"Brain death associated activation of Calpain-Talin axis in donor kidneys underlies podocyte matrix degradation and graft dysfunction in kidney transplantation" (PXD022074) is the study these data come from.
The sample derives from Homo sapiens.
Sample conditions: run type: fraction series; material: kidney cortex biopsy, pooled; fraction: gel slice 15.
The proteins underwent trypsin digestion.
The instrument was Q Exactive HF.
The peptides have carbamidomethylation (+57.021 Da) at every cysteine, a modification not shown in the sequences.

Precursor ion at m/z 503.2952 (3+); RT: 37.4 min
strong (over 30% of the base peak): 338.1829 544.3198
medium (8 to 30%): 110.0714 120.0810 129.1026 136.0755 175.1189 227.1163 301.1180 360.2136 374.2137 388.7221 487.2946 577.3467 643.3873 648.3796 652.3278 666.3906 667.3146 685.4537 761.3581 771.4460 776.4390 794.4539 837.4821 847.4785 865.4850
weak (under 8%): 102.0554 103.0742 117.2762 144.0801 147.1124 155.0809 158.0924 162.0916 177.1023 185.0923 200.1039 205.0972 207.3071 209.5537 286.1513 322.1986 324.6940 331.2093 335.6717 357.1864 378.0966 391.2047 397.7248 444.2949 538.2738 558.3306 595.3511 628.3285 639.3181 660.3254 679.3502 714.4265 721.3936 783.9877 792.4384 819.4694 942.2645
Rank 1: (+42.01)-TRPVVAAGAVGLAQR
Reliability: 0.80
Other candidates: none found
Fragment matches:
y1-NH3+ 158.0924
y1+ 175.1189
AQ internal 200.1039
y2-NH3+ 286.1513
y6++ 322.1986
b6-H2O++ 324.6940
y3-NH3+ 357.1864
b7-H2O++ 360.2136
y3+ 374.2137
b8-H2O++ 388.7221
b8++ 397.7248
y4+ 487.2946
y5+ 544.3198
b5-H2O+ 577.3467
b5+ 595.3511
y6+ 643.3873
b6-H2O+ 648.3796
b6+ 666.3906
y7+ 714.4265
y8+ 771.4460
b8-H2O+ 776.4390
b8+ 794.4539
b9-H2O+ 847.4785
b9+ 865.4850